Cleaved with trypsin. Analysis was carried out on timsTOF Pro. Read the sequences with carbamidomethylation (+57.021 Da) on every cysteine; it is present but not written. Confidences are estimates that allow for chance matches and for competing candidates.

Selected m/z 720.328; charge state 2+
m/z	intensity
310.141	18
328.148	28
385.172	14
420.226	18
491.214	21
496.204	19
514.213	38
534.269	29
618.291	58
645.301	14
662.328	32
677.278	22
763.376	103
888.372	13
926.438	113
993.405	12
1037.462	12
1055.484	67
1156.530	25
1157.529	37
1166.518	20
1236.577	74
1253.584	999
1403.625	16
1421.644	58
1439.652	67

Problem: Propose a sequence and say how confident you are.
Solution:
1) GEPTEYTQNCIK: 99%

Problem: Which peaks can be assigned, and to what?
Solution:
- 310.141: int. EPT-18
- 328.148: int. EPT
- 385.172: b4
- 420.226: y3
- 491.214: int. PTEY
- 496.204: b5-18
- 514.213: b5
- 534.269: y4
- 618.291: y10-18^2+
- 645.301: y5-17
- 662.328: y5
- 677.278: b6
- 763.376: y6
- 888.372: b8-18
- 926.438: y7
- 1037.462: y8-18
- 1055.484: y8
- 1156.530: y9
- 1253.584: y10
- 1439.652: parent

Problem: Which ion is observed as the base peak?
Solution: m/z 1253.584, ion y10, the last 10 residues (PTEYTQNCIK), charge 1+.

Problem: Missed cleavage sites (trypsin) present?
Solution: No missed sites.

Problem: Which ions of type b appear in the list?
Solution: b4, b5 and b6.